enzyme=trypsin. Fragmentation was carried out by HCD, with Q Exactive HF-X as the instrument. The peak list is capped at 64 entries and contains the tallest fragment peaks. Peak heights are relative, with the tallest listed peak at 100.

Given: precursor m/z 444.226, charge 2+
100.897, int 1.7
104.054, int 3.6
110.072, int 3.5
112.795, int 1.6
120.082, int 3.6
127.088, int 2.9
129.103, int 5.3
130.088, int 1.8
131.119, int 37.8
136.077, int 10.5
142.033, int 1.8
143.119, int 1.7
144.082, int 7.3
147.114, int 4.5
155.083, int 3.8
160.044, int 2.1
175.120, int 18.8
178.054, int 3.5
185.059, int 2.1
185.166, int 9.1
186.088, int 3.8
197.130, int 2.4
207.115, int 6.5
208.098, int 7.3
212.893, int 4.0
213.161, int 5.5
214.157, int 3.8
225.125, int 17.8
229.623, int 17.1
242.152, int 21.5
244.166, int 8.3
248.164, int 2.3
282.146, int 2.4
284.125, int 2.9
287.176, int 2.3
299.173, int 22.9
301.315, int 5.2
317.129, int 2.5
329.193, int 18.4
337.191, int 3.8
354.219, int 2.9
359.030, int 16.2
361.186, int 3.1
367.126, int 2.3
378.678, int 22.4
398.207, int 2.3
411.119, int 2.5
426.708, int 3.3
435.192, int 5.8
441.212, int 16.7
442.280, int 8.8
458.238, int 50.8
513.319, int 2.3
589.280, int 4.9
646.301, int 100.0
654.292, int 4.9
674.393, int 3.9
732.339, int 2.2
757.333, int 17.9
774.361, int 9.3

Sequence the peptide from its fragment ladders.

The precursor is at m/z 444.226, its charge is 2+, and its neutral mass is 886.437 Da.

Take water plus a proton (19.018) as the start and read the y series from the C-terminus:
y1 175.120: +156.102 = R
y? 361.186: +186.066 = maybe W, or A + D, or E + G; order not shown
y? 458.238: +97.052 = P
y? 589.280: +131.042 = M
y? 646.301: +57.021 = G
y? 774.361: +128.060 = Q
Last y -> MH+ (whole peptide): 113.08 = L/I

b series, N-terminal end first, starting from the mass of a proton (1.007):
b2 242.152: +241.145 = maybe L/I + Q; order not shown
b3 299.173: +57.021 = G

Combined: LQGMP[gap 186.066]R. These steps give only the mass of each gap. L is written for L/I.

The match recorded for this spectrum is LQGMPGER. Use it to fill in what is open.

GE accounts for the 186.066 gap (calc. 186.064).
Total: 886.433 Da calculated, 886.437 Da from the precursor.

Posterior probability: 99%
Peak labels: {"imm M": 104.05, "int. PG-28": 127.09, "int. PG": 155.08, "y1": 175.12, "int. QG": 186.09, "a2": 214.16, "b2-17": 225.13, "y4(2+)": 229.62, "b2": 242.15, "b3-17": 282.15, "int. PGE": 284.13, "b3": 299.17, "int. QGM": 317.13, "y3": 361.19, "y7-18(2+)": 378.68, "y4-17": 441.21, "y4": 458.24, "y5": 589.28, "y6": 646.30, "y7-17": 757.33, "y7": 774.36}